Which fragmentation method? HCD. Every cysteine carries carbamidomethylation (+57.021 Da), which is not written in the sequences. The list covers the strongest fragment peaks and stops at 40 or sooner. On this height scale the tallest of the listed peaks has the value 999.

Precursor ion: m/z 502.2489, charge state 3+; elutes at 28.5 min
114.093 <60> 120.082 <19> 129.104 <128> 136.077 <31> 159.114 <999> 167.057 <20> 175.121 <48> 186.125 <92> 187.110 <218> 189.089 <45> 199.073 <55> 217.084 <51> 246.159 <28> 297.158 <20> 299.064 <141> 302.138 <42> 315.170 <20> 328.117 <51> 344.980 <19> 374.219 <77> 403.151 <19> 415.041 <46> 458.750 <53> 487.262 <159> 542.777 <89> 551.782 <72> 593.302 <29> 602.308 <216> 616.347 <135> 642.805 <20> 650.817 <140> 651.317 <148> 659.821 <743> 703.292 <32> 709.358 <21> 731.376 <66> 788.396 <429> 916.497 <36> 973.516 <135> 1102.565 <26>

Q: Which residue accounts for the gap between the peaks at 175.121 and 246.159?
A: The gap equals 71.038 and corresponds to alanine (A), which has a residue mass of 71.037.

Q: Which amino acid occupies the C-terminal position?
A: Arginine, i.e. R.

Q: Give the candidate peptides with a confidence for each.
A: SVDTEGKGDIQ[Deamidated]QAR 95%

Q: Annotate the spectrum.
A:
a2: 159.114
y12++: 659.821
y7: 788.396
b2: 187.110
y11++: 602.308
y9++: 487.262
y12-H2O++ isotope: 651.317
y12-H2O++: 650.817
y5: 616.347
y9: 973.516
internal GK: 186.125
y10-H2O++: 542.777
y3: 374.219
y10++: 551.782
y6: 731.376
internal DT-H2O: 199.073
y8++: 458.750
internal DT: 217.084
y1: 175.121
internal DT-CO: 189.089
b3: 302.138
y8: 916.497
y11-H2O++: 593.302
y2: 246.159
y10: 1102.565
y13++: 709.358
internal EGK: 315.170
internal EGK-H2O: 297.158
internal DTEG: 403.151

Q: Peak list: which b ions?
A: b2 and b3.

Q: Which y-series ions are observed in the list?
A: y1, y2, y3, y5, y6, y7, y8, y9, y10, y11, y12 and y13.

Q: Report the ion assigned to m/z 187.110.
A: m/z 187.110 is labelled b2, which refers to the first 2 residues (SV), charge 1+.

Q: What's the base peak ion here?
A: Assignment for m/z 159.114: a2, i.e. the first 2 residues (SV), charge 1+, minus CO.